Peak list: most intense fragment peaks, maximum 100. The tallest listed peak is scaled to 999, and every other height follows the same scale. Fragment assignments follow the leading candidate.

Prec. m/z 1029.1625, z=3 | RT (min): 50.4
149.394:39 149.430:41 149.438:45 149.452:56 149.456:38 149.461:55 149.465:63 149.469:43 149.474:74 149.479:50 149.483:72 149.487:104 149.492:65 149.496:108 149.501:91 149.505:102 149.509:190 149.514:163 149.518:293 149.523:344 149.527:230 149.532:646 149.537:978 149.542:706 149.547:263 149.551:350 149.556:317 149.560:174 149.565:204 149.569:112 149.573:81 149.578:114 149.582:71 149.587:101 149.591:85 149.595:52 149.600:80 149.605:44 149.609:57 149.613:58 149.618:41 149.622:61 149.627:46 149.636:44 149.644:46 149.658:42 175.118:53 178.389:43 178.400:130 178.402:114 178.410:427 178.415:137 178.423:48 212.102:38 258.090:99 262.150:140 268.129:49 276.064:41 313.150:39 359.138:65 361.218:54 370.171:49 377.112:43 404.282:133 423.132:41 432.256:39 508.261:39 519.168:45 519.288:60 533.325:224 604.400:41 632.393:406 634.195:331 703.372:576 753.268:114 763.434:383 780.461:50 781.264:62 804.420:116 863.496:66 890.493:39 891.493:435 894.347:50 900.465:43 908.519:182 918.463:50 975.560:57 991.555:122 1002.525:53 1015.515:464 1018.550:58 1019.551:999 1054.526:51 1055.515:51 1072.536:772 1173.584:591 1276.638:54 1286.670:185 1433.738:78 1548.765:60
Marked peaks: {"y(1)": 175.118, "y(2)": 262.150, "PNT internal": 313.150, "PC[Carbamidomethyl]T internal": 359.138, "y(3)": 361.218, "TGPN internal": 370.171, "TC[Carbamidomethyl]D internal": 377.112, "b(1)": 404.282, "C[Carbamidomethyl]DF internal": 423.132, "y(4)": 432.256, "y(10)²⁺": 508.261, "PC[Carbamidomethyl]TC[Carbamidomethyl] internal": 519.168, "y(5)": 519.288, "b(2)": 533.325, "a(3)": 604.400, "b(3)": 632.393, "PC[Carbamidomethyl]TC[Carbamidomethyl]D internal": 634.195, "y(7)": 703.372, "b(4)": 763.434, "PC[Carbamidomethyl]TC[Carbamidomethyl]DF internal": 781.264, "y(8)": 804.420, "a(5)": 863.496, "b(5)": 891.493, "y(9)": 918.463, "a(6)": 991.555, "b(6)-NH3": 1002.525, "y(10)": 1015.515, "b(6)": 1019.551, "y(11)-H2O": 1054.526, "y(11)-NH3": 1055.515, "y(11)": 1072.536, "y(12)": 1173.584, "b(8)": 1276.638, "y(13)": 1286.670, "y(14)": 1433.738, "y(15)": 1548.765}
Rank 1: [TMTpro]-VEVMQQPC[Carbamidomethyl]TC[Carbamidomethyl]DFLTGPNTPSSAVSR
Estimated confidence: 99%
Calculated mass: 3084.4639 Da | Intensity explained: 44% | Bond coverage: 21 of 24 | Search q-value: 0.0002 | Organism: Homo sapiens

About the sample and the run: Taxonomy: Homo sapiens. The enzyme used for digestion was trypsin. Fragmentation by HCD; spectra measured on Orbitrap Fusion Lumos.